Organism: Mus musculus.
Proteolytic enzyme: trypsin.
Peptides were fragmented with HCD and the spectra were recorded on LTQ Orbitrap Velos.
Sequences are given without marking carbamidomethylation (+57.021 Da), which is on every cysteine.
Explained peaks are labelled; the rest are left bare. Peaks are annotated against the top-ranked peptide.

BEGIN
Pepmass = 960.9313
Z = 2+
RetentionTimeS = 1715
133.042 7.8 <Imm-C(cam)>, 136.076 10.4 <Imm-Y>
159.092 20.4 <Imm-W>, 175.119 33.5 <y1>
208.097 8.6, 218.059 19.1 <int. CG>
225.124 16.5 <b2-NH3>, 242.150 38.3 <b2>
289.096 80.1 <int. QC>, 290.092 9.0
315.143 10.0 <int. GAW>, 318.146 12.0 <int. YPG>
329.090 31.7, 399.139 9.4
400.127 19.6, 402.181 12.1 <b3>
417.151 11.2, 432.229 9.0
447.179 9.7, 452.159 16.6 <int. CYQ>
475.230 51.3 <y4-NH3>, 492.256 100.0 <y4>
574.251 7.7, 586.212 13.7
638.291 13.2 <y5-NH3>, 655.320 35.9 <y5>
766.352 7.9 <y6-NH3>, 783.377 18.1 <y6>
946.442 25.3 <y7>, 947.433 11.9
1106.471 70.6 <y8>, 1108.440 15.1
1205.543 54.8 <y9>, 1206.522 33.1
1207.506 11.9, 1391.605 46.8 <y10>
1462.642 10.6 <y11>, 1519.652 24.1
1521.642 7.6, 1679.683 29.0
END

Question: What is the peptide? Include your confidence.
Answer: IQCGAWVCYQYPGYR
Assignment confidence: 0.99

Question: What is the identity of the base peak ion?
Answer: m/z: 492.256 | Ion: y4 | Description: the last 4 residues (PGYR), charge 1+